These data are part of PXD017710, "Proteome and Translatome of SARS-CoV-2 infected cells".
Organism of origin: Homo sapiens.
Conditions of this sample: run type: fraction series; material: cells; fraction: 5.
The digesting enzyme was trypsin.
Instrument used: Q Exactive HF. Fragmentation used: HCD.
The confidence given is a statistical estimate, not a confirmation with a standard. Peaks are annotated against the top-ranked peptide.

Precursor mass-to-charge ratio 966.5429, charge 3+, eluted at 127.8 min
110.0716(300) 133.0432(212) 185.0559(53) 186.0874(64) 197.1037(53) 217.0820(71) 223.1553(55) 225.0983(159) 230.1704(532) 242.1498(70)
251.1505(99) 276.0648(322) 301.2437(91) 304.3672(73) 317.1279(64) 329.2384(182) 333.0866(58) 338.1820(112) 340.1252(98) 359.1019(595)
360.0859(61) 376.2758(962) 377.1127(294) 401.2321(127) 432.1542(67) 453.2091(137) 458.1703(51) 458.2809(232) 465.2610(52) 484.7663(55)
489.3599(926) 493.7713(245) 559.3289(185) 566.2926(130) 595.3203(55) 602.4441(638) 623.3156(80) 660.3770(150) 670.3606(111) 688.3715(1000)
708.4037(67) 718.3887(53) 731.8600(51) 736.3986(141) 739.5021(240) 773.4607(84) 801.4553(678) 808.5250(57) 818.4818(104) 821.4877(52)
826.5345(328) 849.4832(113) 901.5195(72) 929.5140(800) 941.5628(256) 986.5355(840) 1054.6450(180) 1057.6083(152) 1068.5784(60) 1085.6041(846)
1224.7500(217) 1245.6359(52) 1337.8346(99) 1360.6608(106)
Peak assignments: 688.3715 [b4]; 376.2758 [y1]; 489.3599 [y2]; 1085.6041 [b8]; 986.5355 [b7]; 929.5140 [b6]; 801.4553 [b5]; 602.4441 [y3]; 359.1019 [internal C(cam)DT-H2O]; 230.1704 [tag ion]; 826.5345 [y5]; 276.0648 [internal C(cam)D]; 110.0716 [Imm-H]; 377.1127 [internal C(cam)DT]; 941.5628 [y6]; 739.5021 [y4]; 458.2809 [b2]; 1224.7500 [y9]; 133.0432 [Imm-C(cam)]; 559.3289 [b3]; 329.2384 [b1]; 1054.6450 [y7]; 225.0983 [internal SH]; 1057.6083 [a8]; 660.3770 [a4]; 453.2091 [internal LDSH]; 338.1820 [internal SHL]; 670.3606 [b4-H2O]; 1360.6608 [b10]; 818.4818 [y13-NH3++]; 251.1505 [internal HL]; 1337.8346 [y10]; 340.1252 [internal DSH]; 301.2437 [a1]; 773.4607 [a5]; 901.5195 [a6]; 217.0820 [internal DT]; 242.1498 [internal LQ]; 432.1542 [internal GVC(cam)D]; 186.0874 [internal QG]; 317.1279 [internal GVC(cam)]; 1068.5784 [b8-NH3]; 808.5250 [y5-H2O]; 223.1553 [internal HL-CO]; 197.1037 [internal SH-CO]; 1245.6359 [b9]
Candidate sequences:
- (tmt)-VETELQGVC(cam)DTVLGLLDSHLIK(tmt) (confidence 99%)
Mods: a TMT 6/10/11-plex tag on the N-terminus, carbamidomethylation on C9 and a TMT 6/10/11-plex tag on K22
Monoisotopic mass: 2896.5985 Da
Precursor mass error: +2.9 ppm
Intensity explained: 90%
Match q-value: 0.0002
Organism: Homo sapiens
Precursor neutral mass: 2896.607 Da
Order taken from the database: T11-V12, G14-L15